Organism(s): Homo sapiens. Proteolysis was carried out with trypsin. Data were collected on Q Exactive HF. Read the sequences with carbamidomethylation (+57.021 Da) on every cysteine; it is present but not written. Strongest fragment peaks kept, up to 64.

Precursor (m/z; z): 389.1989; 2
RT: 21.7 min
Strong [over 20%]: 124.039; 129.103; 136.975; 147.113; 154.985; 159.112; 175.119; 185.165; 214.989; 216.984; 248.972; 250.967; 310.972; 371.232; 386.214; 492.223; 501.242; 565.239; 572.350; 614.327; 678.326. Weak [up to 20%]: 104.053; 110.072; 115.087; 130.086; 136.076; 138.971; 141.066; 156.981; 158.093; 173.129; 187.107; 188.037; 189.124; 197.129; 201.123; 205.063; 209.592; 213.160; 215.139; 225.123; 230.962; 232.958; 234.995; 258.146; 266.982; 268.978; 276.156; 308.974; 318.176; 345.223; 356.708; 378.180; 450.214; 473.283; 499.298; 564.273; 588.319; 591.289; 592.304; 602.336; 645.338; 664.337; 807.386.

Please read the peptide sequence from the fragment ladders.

The precursor sits at m/z 389.1989 with charge 2+, so the neutral mass is 776.383 Da.

From a start of water plus a proton (19.018), the y ions read from the C-terminal end:
y1 147.113: +128.095 = K
y3 378.180: +231.067 = a gap that fits A + C(+57.02) (order open)
y4 492.223: +114.043 = N
y5 591.289: +99.066 = V
y6 678.326: +87.037 = S
Between the last y ion and the whole peptide (MH+): 99.06 = V

Sequence with mass gaps: VSVN<gap 231.067>K.

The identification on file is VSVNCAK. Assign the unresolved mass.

231.067: C(+57.02)A, 231.068 by calculation
Peptide mass: 776.385 Da (calculated).

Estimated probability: 99%
Identified fragments: 129.103 is y1-H2O, 130.086 is y1-NH3, 147.113 is y1, 159.112 is a2, 187.107 is b2, 201.123 is y2-NH3, 378.180 is y3, 492.223 is y4, 591.289 is y5, 678.326 is y6